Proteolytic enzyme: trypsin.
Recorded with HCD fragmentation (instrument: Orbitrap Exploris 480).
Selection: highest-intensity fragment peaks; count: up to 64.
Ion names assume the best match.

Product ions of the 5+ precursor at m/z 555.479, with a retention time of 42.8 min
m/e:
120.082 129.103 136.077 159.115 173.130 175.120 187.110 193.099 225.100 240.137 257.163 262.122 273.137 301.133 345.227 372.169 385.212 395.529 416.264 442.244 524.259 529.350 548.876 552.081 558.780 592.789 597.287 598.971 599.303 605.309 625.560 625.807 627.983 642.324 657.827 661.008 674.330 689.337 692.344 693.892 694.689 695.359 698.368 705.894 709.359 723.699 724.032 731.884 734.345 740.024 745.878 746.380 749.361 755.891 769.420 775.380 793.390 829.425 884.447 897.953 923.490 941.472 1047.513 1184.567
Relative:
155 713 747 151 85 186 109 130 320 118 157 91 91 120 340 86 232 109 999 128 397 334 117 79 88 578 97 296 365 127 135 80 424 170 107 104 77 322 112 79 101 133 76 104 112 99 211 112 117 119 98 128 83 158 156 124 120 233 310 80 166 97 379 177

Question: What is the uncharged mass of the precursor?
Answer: Computed: 2772.359 Da. Method: (m/z − 1.00728) × 5.

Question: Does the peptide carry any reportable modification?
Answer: No, there is none to report.

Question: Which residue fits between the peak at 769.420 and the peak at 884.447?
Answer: Measured gap 115.027 versus residue mass 115.027: a match to aspartate (D).

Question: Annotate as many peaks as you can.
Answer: 175.12 y1 +R; 345.23 y3 +AV; 416.26 y4 +A; 529.35 y5 +L; 769.42 y7 +CH; 385.21 y7 2+; 884.45 y8 +D; 1047.51 y9 +Y; 524.26 y9 2+; 1184.57 y10 +H; 592.79 y10 2+; 395.53 y10 3+; 642.32 y11 2+ +V; 755.89 y13 2+ +NI; 829.43 y14 2+ +F; 897.95 y15 2+ +H; 598.97 y15 3+; 941.47 y16 2+ +S; 627.98 y16 3+; 661.01 y17 3+ +V; 694.69 y18 3+ +T; 723.70 y19 3+ +S; 257.16 b2 +KQ; 442.24 b4 +QG; 605.31 b5 +Y; 692.34 b6 +S; 793.39 b7 +T; 558.78 b10 2+ +VSH; 689.34 b12 2+ +FN; 745.88 b13 2+ +I; 240.14 b2-NH3; 674.33 b6-H2O; 775.38 b7-H2O; 552.08 precursor-NH3 5+; 159.12 internal VS-CO; 187.11 internal VS; 225.10 internal SH; 262.12 internal FN; 273.14 internal HY-CO; 301.13 internal HY; 372.17 internal SHF; 120.08 F immonium; 136.08 Y immonium; 599.30 y15 3+ 13C; 724.03 y19 3+ 13C; 746.38 b13 2+ 13C

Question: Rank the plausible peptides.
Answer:
1. KQQGYSTVSHFNIVHYDCHLAAVR (confidence 0.99)